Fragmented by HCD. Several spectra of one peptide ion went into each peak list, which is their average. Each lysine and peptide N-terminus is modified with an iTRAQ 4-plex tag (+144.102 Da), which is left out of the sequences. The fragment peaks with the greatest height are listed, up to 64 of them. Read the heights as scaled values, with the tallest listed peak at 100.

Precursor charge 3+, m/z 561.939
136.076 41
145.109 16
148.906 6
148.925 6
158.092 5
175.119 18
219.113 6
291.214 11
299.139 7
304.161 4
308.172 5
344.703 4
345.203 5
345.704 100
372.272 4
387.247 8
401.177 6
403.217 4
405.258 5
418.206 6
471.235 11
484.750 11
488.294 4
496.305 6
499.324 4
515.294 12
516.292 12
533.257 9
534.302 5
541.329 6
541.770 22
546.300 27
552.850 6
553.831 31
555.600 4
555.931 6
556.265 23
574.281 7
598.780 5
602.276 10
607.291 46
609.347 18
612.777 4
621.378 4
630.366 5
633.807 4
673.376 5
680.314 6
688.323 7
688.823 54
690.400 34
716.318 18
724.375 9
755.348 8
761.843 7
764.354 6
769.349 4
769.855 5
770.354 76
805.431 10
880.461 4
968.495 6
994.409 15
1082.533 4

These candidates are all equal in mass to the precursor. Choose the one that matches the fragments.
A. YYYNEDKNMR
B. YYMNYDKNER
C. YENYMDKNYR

B. Totals of matched b and y ions: 6 for A, 20 for B and 4 for C.

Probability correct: 99%
Labelled peaks:
y4++	345.704
y9++	688.823
y8++	607.291
immonium Y	136.076
y4	690.400
precursor-NH3+++	556.265
y7++	541.770
b4	716.318
y1	175.119
cleaved tag	145.109
b6	994.409
internal KNE	516.292
y6++	484.750
b2	471.235
y5	805.431
b3	602.276
y7-NH3++	533.257
b9++	755.348
internal KN	387.247
a3	574.281
a4	688.323
y6	968.495
y9-NH3++	680.314
y3	418.206
y3-NH3	401.177
precursor-H2O+++	555.931
y1-NH3	158.092
y8-NH3++	598.780
b1	308.172
y4-NH3	673.376
b7++	633.807
y5++	403.217
y7	1082.533
y2	304.161